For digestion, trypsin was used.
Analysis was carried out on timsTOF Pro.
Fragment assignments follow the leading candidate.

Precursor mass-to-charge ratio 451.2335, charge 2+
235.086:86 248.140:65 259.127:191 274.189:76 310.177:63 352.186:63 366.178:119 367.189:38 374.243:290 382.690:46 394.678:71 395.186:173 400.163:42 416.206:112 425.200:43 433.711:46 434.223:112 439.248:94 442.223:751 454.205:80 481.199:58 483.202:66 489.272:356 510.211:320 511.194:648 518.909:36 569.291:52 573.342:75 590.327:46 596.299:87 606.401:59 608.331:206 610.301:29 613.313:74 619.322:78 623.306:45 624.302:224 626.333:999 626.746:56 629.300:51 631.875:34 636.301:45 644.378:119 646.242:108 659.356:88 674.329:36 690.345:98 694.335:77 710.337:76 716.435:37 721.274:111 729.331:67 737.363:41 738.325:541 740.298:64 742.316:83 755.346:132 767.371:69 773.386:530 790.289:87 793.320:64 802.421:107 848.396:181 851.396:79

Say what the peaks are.
374.24 = y3 +LNK, 489.27 = y4 +D, 626.33 = y5 +H, 773.39 = y6 +F, 755.35 = b6, 608.33 = y5-H2O, 395.19 = b3-H2O, 510.21 = b4-H2O, 511.19 = b4-NH3, 623.31 = b5-H2O, 738.33 = b6-NH3, 248.14 = a2, 442.22 = p-H2O^2, 366.18 = HDL internal, 400.16 = FHD internal

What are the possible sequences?
QFHDLNK
Estimated probability: 95%
Competing matches: nothing close

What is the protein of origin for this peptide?
V-type proton ATPase subunit C (AM587_10008001, W2KDU1), residues 78 to 84; it is shared, with other genes numbering 1.

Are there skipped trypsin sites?
No, none.

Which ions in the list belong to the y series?
y3, y4, y5 and y6.

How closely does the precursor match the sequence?
Referenced to the computed m/z of 451.2300, the error is +7.8 ppm.